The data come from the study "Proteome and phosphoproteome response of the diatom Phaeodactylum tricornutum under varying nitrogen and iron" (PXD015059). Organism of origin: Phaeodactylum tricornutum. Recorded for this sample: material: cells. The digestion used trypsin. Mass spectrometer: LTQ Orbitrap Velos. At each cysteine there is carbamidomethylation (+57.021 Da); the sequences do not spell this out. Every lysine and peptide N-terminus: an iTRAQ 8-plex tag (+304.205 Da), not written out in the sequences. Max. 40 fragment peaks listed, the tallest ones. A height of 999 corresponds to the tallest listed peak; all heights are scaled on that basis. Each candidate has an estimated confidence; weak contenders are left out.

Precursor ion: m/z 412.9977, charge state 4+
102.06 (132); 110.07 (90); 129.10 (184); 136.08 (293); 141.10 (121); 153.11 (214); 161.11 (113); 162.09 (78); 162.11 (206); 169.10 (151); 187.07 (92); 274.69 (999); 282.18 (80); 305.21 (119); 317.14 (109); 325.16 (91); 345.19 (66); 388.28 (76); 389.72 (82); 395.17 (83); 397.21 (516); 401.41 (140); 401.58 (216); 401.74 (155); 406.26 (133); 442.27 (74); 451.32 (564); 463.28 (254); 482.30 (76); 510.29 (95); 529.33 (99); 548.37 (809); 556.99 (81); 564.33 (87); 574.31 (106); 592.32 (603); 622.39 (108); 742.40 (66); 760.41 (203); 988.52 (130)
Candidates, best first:
- TGEPALDLPK, almost certain
Molecular formula: C60[13C]14H125N17[15N]2O22
Calculated mass: 1647.9657 Da
Error: -2.4 ppm
Bonds covered: 7 of 9
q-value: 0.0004
Protein: Photosystem II CP47 reaction center protein (psbB, A0A6B9XNA4)
Residues: 128-137
Stretches of unproven order: P4-A5, L6-D7
Matched peaks: y1 +K (451.32) | y2 +P (548.37) | y2^2+ (274.69) | y7^2+ (529.33) | b1 +T (406.26) | b2 +G (463.28) | b3 +E (592.32) | b5 +PA (760.41) | b7 +LD (988.52) | b3-H2O (574.31) | b5-H2O (742.40) | a3 (564.33) | internal PA-CO (141.10) | internal PA (169.10) | internal GE (187.07) | internal PALD (397.21) | internal PALDL (510.29) | imm E (102.06) | cleaved tag (305.21)